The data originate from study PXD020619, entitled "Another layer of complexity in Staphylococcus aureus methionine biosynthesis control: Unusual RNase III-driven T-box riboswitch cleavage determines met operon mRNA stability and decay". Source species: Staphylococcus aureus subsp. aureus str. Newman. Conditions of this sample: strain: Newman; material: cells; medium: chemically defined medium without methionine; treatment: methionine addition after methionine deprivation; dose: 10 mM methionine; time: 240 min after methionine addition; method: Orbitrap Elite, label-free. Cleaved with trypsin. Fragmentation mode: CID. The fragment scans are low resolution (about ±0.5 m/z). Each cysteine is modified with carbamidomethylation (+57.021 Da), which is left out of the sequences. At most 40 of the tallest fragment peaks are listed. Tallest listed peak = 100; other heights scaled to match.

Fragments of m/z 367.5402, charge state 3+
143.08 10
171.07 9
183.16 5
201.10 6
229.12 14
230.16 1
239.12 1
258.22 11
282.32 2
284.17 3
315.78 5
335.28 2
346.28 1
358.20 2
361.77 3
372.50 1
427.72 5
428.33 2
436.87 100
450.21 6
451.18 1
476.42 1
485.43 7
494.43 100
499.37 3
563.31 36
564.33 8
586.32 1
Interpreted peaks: y4(2+) (258.22); y5(2+) +D (315.78); y7(2+) +EL (436.87); y8(2+) +D (494.43); b2 +LD (229.12); b3 +E (358.20); b5 +LD (586.32); y8-18(2+) (485.43); a2 (201.10); p-18(3+) (361.77)
Call: LDELDALRR
Probability correct: 99%
Not ruled out: none found
Modified residues: none | Formula: C46H81N15O16 | Calculated monoisotopic mass: 1099.5986 Da | Precursor mass error: +0.2 ppm | Source protein: 5-methyltetrahydropteroyltriglutamate--homocysteine methyltransferase (metE, A6QE38) | Position in protein: 348-356 | Observed mass: 1099.599 Da | Residues the ladder does not order: A6-R9